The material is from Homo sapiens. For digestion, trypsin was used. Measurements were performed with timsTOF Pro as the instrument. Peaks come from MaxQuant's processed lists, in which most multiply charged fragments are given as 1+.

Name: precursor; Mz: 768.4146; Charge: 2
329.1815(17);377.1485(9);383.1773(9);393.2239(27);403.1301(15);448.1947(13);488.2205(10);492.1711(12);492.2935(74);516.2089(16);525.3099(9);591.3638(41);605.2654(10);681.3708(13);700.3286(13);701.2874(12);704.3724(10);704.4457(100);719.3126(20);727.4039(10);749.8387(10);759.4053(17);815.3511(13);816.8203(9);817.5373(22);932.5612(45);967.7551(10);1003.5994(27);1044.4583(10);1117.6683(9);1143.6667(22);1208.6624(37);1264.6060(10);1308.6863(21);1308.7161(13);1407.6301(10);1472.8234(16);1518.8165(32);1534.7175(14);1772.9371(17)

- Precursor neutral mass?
  1534.815 Da = 2 × (m/z − 1.00728).

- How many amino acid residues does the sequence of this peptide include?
  Peptide length = 14 residues.

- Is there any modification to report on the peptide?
  Yes: oxidation on M5.

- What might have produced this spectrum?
  INTGM(+15.99)ADILVVFAR
Match probability: 0.99
Other candidates: none in contention

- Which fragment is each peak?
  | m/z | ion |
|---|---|
| 329.1815 | b3 |
| 377.1485 | int. TGM(+15.99)A |
| 393.2239 | y3 |
| 492.2935 | y4 |
| 516.2089 | b5-NH3 |
| 591.3638 | y5 |
| 701.2874 | b7-H2O |
| 704.4457 | y6 |
| 719.3126 | b7 |
| 759.4053 | prec-H2O(2+) |
| 815.3511 | b8-NH3 |
| 817.5373 | y7 |
| 932.5612 | y8 |
| 1003.5994 | y9 |
| 1308.6863 | y12 |

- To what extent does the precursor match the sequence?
  Calculated m/z 768.4162 implies an error of -2.0 ppm.

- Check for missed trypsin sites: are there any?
  None present.